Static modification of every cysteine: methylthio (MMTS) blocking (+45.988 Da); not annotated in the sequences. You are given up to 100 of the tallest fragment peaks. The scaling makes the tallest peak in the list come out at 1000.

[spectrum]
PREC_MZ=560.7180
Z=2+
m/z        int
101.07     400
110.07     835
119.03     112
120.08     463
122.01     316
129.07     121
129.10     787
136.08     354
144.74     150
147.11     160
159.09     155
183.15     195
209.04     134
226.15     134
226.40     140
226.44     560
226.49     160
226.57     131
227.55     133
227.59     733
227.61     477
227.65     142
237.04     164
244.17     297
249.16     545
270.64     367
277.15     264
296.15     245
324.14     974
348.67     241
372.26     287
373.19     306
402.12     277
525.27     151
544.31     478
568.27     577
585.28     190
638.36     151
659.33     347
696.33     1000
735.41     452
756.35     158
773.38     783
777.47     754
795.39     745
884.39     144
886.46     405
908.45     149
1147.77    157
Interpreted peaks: 147.11 is y1 +K | 525.27 is y5 | 638.36 is y6 +L | 735.41 is y7 +P | 884.39 is y8 +C | 237.04 is b2 +CS | 129.10 is y1-H2O | 122.01 is a1 | 209.04 is a2 | 136.08 is immonium Y
Interpretation: CSCPLGYTGK
Certainty: 0.90
Alternative assignments: nothing close
Modifications: only the fixed ones
Chemical formula: C45H73N11O14S4
Monoisotopic mass: 1119.4221 Da
Intensity explained: 16%
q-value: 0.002
From protein: Neurogenic locus notch homolog protein 2 (NOTCH2, Q04721)
Position in protein: 1049-1058
Taxon: Homo sapiens
Precursor neutral mass: 1119.421 Da
Order taken from the database: C1-S2, G6-G9

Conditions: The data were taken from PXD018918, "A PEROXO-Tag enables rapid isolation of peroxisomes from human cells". Sample species: Homo sapiens. The study introduces a peroxisome-targeted 3XHA epitope tag (PEROXO-Tag) and an anti-HA immunoprecipitation workflow for rapid isolation of peroxisomes from HEK293T cells, characterised by proteomics. Experimental condition: strain: HEK293T; material: whole-cell lysate; extract: none (whole-cell digest); pool: Control-PEROXO and HA-PEROXO cells combined, high pH fractionated. For digestion, trypsin was used. MS used: Q Exactive HF-X.